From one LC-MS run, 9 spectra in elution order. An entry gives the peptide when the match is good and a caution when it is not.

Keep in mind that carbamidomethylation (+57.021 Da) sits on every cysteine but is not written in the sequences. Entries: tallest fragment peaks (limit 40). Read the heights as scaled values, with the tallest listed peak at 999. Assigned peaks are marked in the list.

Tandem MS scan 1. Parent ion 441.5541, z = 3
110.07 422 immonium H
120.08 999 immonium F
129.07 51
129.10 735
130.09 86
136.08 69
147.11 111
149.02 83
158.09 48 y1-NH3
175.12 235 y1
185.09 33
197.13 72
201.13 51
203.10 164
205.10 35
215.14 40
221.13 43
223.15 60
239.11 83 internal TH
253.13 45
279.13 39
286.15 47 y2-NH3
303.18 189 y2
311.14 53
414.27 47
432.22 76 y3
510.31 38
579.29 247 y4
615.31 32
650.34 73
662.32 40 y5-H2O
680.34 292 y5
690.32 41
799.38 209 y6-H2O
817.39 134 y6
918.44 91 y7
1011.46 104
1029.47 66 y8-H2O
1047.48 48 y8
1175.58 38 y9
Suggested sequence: FKETHTFEQR (very strong)
Share of listed intensity explained: 61%
Source protein: Putative gaba(A) receptor-associated protein (G4VLS0)
Organism: Schistosoma mansoni

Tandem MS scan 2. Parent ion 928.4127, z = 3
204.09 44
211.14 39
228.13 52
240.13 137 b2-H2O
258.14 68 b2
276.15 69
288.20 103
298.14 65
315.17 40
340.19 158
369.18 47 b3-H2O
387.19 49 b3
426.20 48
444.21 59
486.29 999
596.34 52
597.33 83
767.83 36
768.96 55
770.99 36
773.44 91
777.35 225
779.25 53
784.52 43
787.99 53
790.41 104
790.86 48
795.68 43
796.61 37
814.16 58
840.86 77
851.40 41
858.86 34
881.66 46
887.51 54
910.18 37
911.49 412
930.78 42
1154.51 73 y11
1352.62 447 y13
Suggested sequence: EKEAEEGTDNAEKPTADETSTNSTTK (weak)

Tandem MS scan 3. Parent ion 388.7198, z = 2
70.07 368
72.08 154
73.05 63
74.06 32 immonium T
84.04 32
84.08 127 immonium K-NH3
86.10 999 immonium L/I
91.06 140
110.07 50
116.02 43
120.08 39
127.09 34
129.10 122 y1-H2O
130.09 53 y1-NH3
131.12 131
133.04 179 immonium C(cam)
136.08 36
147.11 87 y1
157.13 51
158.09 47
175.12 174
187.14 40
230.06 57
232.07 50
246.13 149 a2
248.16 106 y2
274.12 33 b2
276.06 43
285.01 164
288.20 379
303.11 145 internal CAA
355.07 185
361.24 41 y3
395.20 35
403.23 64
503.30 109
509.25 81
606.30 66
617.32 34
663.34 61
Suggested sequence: LCAALTK (strong)
Share of listed intensity explained: 43%
Source protein: Putative tropomodulin (G4VJX4)
Organism: Schistosoma mansoni

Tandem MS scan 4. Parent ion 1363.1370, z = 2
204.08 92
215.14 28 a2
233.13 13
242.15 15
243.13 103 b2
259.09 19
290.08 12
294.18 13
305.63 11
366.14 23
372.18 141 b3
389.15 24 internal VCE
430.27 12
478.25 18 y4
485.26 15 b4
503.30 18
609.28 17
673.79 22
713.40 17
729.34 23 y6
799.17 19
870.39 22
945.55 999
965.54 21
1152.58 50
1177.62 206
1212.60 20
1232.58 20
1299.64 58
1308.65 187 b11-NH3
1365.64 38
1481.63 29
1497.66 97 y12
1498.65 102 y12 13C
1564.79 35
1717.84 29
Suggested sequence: LEEIQVCEVKPYEESYNHTETK (strong)
Share of listed intensity explained: 29%
Source protein: Ovule protein (G4V6T7)
Organism: Schistosoma mansoni

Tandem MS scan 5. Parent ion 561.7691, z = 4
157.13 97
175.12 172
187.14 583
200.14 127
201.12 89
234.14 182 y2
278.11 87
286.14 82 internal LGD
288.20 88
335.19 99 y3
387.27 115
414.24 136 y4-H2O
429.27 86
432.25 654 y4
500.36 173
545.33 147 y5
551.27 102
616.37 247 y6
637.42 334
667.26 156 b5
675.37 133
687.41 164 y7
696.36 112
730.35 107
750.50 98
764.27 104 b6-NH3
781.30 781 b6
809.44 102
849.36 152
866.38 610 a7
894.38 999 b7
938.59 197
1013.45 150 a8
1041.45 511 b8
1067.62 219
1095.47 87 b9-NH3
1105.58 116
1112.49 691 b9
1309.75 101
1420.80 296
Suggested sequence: HNHYDNIFALGDCAALPTSK (very strong)
Share of listed intensity explained: 61%
Source protein: Sulfide:quinone oxidoreductase, mitochondrial (A0A3Q0KGN3)
Organism: Schistosoma mansoni

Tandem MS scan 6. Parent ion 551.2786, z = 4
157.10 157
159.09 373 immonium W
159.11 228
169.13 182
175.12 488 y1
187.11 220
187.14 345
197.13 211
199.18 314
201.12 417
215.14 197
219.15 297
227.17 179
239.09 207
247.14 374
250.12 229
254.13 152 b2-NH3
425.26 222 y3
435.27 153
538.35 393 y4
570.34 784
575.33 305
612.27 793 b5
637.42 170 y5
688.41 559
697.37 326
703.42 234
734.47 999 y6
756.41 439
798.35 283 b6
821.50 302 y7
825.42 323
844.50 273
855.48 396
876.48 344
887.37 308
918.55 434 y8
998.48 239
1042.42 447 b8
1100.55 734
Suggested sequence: NRPEDWEDLEPSPVIHIR (very strong)
Share of listed intensity explained: 36%
Source protein: Heterogeneous nuclear ribonucleoprotein l (Hnrnp l), putative (C4QB35)
Organism: Schistosoma mansoni

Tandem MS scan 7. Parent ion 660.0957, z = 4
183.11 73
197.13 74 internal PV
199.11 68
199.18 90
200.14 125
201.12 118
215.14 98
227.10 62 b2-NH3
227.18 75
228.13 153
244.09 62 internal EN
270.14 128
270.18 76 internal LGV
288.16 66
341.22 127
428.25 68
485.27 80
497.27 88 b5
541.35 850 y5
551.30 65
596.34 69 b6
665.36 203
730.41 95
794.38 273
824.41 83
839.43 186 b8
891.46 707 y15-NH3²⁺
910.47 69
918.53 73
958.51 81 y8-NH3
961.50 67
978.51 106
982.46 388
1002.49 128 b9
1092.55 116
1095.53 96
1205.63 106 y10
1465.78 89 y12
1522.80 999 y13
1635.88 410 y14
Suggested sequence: DKGPVVENYIGFIETYRDPLGVR (strong)
Share of listed intensity explained: 58%
Source protein: Dipeptidyl peptidase 3 (G4VG40)
Organism: Schistosoma mansoni

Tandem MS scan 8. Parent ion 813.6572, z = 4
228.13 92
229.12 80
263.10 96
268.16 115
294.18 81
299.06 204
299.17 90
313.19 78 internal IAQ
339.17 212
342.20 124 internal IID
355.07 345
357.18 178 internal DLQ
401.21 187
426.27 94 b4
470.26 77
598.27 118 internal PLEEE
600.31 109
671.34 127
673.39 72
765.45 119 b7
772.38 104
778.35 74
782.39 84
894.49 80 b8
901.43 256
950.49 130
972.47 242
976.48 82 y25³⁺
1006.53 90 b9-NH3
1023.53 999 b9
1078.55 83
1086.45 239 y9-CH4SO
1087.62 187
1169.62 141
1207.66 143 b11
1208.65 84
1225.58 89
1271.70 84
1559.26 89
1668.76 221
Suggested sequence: KPVTPLEEEIAQAIIDLQIHDDWSDTM[+15.9949]K (weak)

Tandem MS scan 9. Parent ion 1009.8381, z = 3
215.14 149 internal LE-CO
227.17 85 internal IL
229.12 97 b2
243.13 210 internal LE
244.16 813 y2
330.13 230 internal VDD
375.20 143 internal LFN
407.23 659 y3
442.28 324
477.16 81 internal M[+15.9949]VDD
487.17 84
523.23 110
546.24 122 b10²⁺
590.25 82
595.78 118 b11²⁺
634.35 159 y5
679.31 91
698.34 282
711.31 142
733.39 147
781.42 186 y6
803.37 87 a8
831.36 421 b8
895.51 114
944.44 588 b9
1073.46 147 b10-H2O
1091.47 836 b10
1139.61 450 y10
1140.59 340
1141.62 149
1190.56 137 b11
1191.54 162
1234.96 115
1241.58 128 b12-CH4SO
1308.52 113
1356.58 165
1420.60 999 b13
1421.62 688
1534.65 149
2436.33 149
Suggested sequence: LDTSGHGYLM[+15.9949]VDDILEIGTSLFNIYPK (strong)
Share of listed intensity explained: 67%

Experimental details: Sample source (organism): Schistosoma mansoni. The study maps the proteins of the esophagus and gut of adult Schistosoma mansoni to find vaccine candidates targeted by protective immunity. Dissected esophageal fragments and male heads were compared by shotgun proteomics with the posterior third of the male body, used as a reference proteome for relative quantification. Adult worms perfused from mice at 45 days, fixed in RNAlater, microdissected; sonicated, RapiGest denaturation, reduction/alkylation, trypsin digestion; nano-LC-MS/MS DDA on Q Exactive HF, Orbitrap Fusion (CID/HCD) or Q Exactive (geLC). Recorded for this sample: material: male posterior third (back end); time: adult, 45 days after mouse infection; sex: male. Protease: trypsin.